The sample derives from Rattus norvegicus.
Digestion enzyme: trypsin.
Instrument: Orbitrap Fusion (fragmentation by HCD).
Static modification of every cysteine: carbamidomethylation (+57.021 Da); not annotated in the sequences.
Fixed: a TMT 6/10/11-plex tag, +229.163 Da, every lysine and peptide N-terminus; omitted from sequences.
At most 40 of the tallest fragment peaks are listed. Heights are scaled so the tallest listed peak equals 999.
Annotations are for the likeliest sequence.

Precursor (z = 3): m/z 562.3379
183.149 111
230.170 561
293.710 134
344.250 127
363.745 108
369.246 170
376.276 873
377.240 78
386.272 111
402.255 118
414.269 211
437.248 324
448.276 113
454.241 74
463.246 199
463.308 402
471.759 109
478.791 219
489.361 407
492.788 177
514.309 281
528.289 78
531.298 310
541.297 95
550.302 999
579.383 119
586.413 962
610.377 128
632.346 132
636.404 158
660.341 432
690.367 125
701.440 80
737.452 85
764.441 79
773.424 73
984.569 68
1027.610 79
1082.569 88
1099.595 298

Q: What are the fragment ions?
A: {"b8++": 550.302, "y3": 586.413, "y1": 376.276, "intact tag": 230.170, "y2": 489.361, "b8": 1099.595, "b7++": 492.788, "b4-NH3": 636.404, "y3++": 293.710, "b3-NH3": 579.383, "b1": 386.272, "b8-H2O++": 541.297, "b8-NH3": 1082.569, "b5-NH3": 737.452, "y4": 701.440, "b7": 984.569}

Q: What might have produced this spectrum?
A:
1. RPLGTTEDPLK [near certain]

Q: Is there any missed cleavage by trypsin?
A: The peptide contains none.

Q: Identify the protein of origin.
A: HCLS1-binding protein 3 (RGD1311331_predicted, A6HAL7), residues 253 to 263 (not unique: other genes encoding it, 1).